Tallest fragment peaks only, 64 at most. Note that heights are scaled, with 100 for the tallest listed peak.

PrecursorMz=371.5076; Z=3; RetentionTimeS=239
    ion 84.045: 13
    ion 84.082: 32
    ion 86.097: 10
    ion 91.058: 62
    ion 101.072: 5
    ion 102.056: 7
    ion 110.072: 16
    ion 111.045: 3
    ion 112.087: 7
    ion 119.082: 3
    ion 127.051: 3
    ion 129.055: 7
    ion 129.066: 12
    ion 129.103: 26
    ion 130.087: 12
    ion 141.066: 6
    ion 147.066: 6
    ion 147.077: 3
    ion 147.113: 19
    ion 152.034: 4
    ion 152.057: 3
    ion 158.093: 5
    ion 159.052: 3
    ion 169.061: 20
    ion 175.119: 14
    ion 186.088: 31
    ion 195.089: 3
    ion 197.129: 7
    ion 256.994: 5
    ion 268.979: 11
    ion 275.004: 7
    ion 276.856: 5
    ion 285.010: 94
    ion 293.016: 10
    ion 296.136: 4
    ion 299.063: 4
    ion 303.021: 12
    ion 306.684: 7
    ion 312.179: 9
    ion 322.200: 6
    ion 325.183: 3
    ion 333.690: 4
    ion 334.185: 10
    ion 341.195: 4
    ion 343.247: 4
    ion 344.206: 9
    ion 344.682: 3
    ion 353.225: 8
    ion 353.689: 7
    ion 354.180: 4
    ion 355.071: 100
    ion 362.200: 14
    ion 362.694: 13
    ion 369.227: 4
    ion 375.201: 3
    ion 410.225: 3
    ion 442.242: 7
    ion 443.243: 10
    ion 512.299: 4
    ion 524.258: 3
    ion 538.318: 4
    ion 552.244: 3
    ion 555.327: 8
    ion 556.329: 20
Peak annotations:
m/z 175.119: y1
m/z 312.179: y2
m/z 524.258: y4
m/z 186.088: b2
m/z 169.061: b2-NH3
m/z 158.093: a2
m/z 84.045: imm Q-NH3
m/z 101.072: imm Q
m/z 110.072: imm H
m/z 112.087: imm R-NH3
Putative peptide: GQSQTSPDHR
ID confidence: fairly high, 90%
Other possibilities: none close
Chemical formula: C43H69N17O18; Share of listed intensity explained: 16%; Cleavages seen: 4 of 9; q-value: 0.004; Taxon: Homo sapiens; Neutral mass: 1111.501 Da

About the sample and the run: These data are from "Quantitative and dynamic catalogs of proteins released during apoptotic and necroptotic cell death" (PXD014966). This one is from Homo sapiens. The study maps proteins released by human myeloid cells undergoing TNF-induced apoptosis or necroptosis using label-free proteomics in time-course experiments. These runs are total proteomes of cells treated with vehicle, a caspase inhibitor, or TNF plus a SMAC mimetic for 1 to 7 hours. Recorded for this sample: treatment: vehicle (DMSO); time: 7 h; method: label-free. Proteolysis: trypsin. The fragments were produced by HCD.